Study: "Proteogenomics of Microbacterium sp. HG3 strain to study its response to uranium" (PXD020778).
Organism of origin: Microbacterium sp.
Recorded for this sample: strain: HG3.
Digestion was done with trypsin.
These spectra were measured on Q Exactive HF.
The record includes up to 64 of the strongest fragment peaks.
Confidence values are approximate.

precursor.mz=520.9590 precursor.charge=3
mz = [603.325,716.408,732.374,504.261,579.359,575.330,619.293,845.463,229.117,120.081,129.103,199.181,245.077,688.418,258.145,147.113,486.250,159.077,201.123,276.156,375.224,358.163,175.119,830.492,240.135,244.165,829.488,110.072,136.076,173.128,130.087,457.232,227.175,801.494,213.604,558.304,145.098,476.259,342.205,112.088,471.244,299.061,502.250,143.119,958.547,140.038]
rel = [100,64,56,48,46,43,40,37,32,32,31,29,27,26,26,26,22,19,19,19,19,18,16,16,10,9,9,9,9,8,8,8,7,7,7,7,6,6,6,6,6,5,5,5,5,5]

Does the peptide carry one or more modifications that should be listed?
No, none to report.

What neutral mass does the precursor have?
1559.855 Da, calculated as (m/z − 1.00728) × 3.

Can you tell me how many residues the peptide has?
Residues: 13.

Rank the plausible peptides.
#1 RPYSVILLDEVEK | 99%

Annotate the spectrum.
{"b5": 603.325, "b6": 716.408, "y6": 732.374, "b4": 504.261, "a5": 575.330, "y5": 619.293, "y7": 845.463, "internal LD": 229.117, "y1-H2O": 129.103, "internal IL-CO": 199.181, "internal DE": 245.077, "a6": 688.418, "y2-H2O": 258.145, "y1": 147.113, "b4-H2O": 486.250, "internal LD-CO": 201.123, "y2": 276.156, "y3": 375.224, "internal LDE": 358.163, "b7": 829.488, "immonium Y": 136.076, "y1-NH3": 130.087, "internal LDEV": 457.232, "internal IL": 227.175, "a7": 801.494, "a4": 476.259, "internal LLD": 342.205, "immonium R-NH3": 112.088, "internal LLDE": 471.244, "y8": 958.547}

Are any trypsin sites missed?
No missed cleavages.

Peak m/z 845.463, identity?
Peak m/z 845.463 -> y7: the last 7 residues (LLDEVEK), charge 1+.

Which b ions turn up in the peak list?
b4, b5, b6 and b7.